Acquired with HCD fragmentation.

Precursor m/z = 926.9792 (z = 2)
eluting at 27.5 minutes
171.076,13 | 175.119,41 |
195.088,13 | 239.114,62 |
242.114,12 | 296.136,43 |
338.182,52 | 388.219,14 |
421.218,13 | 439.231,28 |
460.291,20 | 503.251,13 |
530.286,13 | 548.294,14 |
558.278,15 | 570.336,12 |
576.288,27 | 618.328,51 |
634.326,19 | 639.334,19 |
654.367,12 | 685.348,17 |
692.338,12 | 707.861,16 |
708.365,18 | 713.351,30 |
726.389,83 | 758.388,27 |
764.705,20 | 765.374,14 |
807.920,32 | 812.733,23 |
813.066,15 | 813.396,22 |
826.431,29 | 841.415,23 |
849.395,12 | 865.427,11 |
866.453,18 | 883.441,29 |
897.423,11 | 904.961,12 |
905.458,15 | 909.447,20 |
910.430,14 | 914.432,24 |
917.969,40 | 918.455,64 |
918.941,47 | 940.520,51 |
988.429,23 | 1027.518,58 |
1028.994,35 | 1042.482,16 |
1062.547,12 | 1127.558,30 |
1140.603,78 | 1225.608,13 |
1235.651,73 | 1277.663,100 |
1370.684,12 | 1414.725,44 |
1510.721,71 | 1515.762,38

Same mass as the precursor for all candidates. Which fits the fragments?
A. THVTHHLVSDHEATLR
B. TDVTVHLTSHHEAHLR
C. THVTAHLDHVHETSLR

THVTHHLVSDHEATLR (A). b and y ions that find a matching peak: 20 for A, 1 for B and 9 for C.

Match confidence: almost certain
Fragment annotation: 175.119 y1, 239.114 b2, 338.182 b3, 421.218 b4-H2O, 439.231 b4, 460.291 y4, 548.294 a5, 558.278 b5-H2O, 576.288 b5, 639.334 y11(2+), 685.348 a6, 707.861 y12(2+), 708.365 y12(2+) isotope, 713.351 b6, 726.389 y6, 758.388 y13(2+), 807.920 y14(2+), 826.431 b7, 841.415 y7, 910.430 y8-H2O, 917.969 prec-H2O(2+), 918.455 prec-NH3(2+), 1027.518 y9, 1127.558 b10, 1140.603 y10, 1277.663 y11, 1414.725 y12, 1515.762 y13